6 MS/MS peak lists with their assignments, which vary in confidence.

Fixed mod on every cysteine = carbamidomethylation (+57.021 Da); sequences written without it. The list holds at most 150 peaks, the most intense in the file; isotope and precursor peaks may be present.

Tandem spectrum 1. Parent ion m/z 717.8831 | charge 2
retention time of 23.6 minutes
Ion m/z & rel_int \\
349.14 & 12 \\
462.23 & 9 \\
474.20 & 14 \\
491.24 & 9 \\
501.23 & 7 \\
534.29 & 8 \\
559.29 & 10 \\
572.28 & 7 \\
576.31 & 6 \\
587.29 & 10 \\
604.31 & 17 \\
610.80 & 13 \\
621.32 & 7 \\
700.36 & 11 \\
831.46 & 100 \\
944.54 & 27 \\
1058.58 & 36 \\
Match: AASFNIIPSSTGAAK (0.90)
Chemical formula: C63H103N17O21
Error: +0.1 ppm
Marked peaks:
462.23	internal SFNI
474.20	b5-NH3
501.23	internal PSSTGA
534.29	y6
576.31	a6
587.29	b6-NH3
604.31	b6
621.32	y7
700.36	b7-NH3
831.46	y9
944.54	y10
1058.58	y11

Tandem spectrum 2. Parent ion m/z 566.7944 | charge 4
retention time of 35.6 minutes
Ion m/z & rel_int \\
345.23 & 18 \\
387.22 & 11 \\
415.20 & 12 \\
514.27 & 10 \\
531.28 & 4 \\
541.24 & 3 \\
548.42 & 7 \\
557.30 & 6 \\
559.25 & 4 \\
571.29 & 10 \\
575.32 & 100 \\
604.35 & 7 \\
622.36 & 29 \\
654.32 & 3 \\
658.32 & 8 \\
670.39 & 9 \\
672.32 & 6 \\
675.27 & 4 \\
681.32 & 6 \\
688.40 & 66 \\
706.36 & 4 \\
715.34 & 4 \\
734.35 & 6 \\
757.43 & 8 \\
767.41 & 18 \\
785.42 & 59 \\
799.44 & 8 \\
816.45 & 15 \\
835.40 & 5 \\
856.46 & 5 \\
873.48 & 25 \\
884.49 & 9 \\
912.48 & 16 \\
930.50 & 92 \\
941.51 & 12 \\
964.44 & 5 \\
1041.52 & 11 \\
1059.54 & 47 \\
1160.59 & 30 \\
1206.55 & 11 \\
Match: LIGSPPGYVGYTEGGQLTEAVR (0.99)
Chemical formula: C101H158N26O33
Error: +0.0 ppm
Marked peaks:
345.23	y3
415.20	internal PPGY
557.30	y5-H2O
575.32	y5
604.35	b7-H2O
622.36	b7
670.39	y6-H2O
688.40	y6
757.43	a8
767.41	b8-H2O
785.42	b8
799.44	y7-NH3
816.45	y7
856.46	y8-NH3
873.48	y8
884.49	b9
912.48	y9-H2O
930.50	y9
941.51	b10
1041.52	y10-H2O
1059.54	y10
1160.59	y11

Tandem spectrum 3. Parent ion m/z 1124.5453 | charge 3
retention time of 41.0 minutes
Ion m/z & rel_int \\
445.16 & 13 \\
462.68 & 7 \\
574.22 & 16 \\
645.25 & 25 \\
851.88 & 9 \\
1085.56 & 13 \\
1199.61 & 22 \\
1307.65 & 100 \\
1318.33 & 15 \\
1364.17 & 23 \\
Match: [-17.0265]-QAFDEAISELDTLNEESYKDSTLIM[+15.9949]QLLR (0.60)
Marked peaks:
445.16	b4
574.22	b5
645.25	b6
1085.56	y18++
1199.61	y20++
1307.65	y22++
1364.17	y23++

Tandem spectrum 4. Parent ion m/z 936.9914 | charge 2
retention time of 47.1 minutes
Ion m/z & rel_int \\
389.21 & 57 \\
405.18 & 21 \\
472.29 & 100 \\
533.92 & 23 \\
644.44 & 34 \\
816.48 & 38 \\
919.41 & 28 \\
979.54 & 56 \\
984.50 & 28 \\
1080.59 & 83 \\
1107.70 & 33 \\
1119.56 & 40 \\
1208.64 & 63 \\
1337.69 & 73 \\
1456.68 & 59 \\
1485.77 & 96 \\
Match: FIQFEQTYGDLASILK (0.90)
Chemical formula: C88H133N19O26
Error: +0.7 ppm
Marked peaks:
389.21	b3
405.18	internal QFE
644.44	y6
816.48	y8
979.54	y9
1080.59	y10
1208.64	y11
1337.69	y12

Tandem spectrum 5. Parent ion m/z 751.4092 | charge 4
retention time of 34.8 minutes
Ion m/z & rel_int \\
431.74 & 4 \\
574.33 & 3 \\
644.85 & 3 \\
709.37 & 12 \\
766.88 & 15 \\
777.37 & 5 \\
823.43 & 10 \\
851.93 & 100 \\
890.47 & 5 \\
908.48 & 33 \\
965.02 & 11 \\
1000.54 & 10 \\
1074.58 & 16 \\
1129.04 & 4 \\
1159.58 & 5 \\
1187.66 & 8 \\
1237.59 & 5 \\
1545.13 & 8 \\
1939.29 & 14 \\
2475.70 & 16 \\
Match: YKELQDIIAILGLDELSEEDRLTVAR (0.90)
Chemical formula: C132H220N34O45
Error: +3.5 ppm
Marked peaks:
644.85	y11++
709.37	y12++
766.88	y13++
777.37	b6
823.43	y14++
851.93	y15++
890.47	b7
908.48	y16++
965.02	y17++
1000.54	y18++
1074.58	b9
1187.66	b10

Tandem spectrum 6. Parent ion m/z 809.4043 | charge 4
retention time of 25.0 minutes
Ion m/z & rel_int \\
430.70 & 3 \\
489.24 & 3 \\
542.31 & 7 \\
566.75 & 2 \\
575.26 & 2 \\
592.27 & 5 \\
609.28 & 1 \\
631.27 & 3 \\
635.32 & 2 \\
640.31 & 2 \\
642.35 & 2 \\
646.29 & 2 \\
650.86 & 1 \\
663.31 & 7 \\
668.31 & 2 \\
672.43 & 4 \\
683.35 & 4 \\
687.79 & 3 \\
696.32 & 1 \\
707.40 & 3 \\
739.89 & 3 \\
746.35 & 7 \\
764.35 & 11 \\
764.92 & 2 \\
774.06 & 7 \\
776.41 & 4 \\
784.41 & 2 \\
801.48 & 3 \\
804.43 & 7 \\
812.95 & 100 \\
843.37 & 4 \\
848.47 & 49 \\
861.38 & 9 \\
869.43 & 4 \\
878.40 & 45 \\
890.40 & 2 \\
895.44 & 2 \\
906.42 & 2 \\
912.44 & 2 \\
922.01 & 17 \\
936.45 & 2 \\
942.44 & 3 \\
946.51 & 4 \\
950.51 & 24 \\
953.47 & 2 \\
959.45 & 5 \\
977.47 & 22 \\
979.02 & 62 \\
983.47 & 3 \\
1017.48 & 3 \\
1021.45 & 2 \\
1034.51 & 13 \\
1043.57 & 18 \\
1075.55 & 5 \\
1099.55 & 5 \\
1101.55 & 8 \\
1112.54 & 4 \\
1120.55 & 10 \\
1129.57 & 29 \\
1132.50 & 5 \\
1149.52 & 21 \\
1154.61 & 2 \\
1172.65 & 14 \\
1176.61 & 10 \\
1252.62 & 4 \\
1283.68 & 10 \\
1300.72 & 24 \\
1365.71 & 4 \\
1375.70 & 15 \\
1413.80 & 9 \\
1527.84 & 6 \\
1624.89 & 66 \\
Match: KYGQDATNVGDEGGFAPNIQENKEGLELLK (0.99)
Chemical formula: C140H220N38O50
Error: +1.2 ppm
Marked peaks:
430.70	b8-H2O++
489.24	b9++
542.31	y14+++
566.75	b11-NH3++
575.26	b11++
592.27	b5
631.27	b12-NH3++
642.35	y11-NH3++
646.29	b6-NH3
650.86	y11++
663.31	b6
672.43	y6
687.79	b14-H2O++
707.40	y12++
746.35	b7-H2O
764.35	b7
801.48	y7
804.43	y14-NH3++
812.95	y14++
848.47	y15++
861.38	b8-NH3
878.40	b8
922.01	y16++
950.51	y17++
959.45	b9-H2O
977.47	b9
979.02	y18++
1017.48	b10-NH3
1129.57	y21++
1132.50	b11-NH3
1149.52	b11
1172.65	y10
1283.68	y11-NH3
1300.72	y11
1413.80	y12
1527.84	y13
1624.89	y14

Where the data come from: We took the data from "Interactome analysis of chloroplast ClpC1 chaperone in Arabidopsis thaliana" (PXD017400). Sample source (organism): Arabidopsis thaliana. Digestion was done with trypsin. Instrument used: Q Exactive.